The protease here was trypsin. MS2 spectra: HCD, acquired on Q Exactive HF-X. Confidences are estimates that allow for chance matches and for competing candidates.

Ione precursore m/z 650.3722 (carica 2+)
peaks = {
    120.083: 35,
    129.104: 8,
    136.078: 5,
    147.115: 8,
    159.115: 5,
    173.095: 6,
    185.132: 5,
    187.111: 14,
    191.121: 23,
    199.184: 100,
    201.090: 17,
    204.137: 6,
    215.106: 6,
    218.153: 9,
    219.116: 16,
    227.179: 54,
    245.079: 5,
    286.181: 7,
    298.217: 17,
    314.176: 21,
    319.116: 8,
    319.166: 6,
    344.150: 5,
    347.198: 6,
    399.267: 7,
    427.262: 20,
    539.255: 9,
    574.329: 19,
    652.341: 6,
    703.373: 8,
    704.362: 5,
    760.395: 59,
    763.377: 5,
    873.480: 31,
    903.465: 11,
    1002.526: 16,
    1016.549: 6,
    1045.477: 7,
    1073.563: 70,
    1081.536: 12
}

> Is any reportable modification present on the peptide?
None.

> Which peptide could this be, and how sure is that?
LIAELGEGGLEAK 99%

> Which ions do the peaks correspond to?
y1-18 129.104
y1 147.115
internal-AE-28 173.095
internal-IA 185.132
a2 199.184
internal-AE 201.090
y2 218.153
b2 227.179
b3 298.217
internal-IAE 314.176
y3 347.198
b4 427.262
y6 574.329
y7 703.373
y8 760.395
y9 873.480
y10 1002.526
y11 1073.563
Looks chimeric with: SVVINEAVDLSR/2 at m/z 651.37, with b2 187.111, b3 286.181, b4 399.267, y8 903.465, y9 1016.549